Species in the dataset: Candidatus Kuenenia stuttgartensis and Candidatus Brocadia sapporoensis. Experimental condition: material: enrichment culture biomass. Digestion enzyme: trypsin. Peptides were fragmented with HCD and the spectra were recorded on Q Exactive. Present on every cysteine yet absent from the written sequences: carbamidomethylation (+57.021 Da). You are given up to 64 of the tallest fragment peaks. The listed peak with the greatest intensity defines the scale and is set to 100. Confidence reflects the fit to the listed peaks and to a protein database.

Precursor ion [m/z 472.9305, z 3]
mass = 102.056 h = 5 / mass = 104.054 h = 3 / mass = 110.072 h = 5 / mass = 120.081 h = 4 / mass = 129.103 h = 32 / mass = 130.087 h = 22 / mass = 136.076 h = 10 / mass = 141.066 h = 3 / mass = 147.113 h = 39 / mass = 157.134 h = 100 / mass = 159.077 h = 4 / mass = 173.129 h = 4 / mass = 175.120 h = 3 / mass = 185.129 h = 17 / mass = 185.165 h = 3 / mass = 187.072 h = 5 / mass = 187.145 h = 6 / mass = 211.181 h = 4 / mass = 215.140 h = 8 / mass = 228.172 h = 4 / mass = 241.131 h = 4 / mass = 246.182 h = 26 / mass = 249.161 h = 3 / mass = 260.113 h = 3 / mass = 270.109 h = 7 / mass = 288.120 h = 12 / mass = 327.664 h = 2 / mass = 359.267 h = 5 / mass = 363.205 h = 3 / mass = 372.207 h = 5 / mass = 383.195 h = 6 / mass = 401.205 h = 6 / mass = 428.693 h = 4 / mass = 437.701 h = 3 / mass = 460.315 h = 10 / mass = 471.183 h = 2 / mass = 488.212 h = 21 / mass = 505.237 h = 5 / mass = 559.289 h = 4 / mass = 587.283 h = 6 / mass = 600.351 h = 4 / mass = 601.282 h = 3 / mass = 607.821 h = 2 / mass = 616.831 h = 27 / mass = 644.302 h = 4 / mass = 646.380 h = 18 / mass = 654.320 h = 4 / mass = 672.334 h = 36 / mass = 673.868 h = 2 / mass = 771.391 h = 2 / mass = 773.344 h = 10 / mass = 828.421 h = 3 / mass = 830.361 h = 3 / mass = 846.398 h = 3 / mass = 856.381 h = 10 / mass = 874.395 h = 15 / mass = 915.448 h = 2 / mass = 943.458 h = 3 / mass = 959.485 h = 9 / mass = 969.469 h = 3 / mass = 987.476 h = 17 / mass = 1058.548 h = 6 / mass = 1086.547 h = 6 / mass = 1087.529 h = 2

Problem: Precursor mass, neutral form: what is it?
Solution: 1415.770 Da; that is (m/z − 1.00728) times 3.

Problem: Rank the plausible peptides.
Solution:
  AITRDDVGETLVK: high, 99%

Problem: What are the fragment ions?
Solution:
Imm-E	102.06
y1-H2O	129.10
y1-NH3	130.09
y1	147.11
a2	157.13
internal GE-CO	159.08
b2	185.13
internal GE	187.07
internal IT-CO	187.15
internal IT	215.14
y2-H2O	228.17
y2	246.18
internal GET-H2O	270.11
internal GET	288.12
b6-H2O^2+	327.66
y3	359.27
internal GETL	401.21
y4	460.32
internal TRDD	488.21
y11-H2O^2+	607.82
y11^2+	616.83
y6	646.38
b6-H2O	654.32
b6	672.33
b8	828.42

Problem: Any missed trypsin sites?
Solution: 1, C-terminal to R4.

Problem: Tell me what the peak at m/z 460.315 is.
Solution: Identity of m/z 460.315: y4 - the last 4 residues (TLVK), charge 1+.